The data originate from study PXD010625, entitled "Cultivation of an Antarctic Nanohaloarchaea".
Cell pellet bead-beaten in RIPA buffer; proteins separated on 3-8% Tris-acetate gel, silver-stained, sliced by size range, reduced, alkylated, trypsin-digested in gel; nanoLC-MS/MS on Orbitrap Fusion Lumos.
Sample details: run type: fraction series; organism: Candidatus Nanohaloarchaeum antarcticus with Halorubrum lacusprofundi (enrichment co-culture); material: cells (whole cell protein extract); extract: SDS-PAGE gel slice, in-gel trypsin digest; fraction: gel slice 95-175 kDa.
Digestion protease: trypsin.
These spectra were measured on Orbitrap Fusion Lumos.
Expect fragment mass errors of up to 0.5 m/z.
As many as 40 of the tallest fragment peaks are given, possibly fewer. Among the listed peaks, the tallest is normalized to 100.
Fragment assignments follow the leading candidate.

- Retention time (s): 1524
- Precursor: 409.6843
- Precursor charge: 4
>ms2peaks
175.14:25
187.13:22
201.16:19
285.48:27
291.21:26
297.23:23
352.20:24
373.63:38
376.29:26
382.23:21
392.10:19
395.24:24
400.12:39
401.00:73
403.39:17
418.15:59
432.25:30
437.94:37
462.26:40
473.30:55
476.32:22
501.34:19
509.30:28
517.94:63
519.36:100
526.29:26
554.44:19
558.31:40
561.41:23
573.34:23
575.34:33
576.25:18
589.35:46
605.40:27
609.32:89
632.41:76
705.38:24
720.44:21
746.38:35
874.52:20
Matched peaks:
mz,ion
175.14,y1 +R
462.26,y3 +WT
609.32,y4 +F
746.38,y5 +H
874.52,y7 +GA
437.94,y7++
517.94,y8++ +C(cam)
561.41,y9++ +S
418.15,b3 +KEC(cam)
400.12,b3-H2O
Possible sequences:
1. KEC(cam)PSC(cam)GAHFWTR [0.99]
Molecular formula: C70H102N22O20S2
Calculated mass: 1634.7082 Da
Explained intensity: 31%
Bonds covered: 8 of 12
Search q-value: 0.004
Precursor neutral mass: 1634.708 Da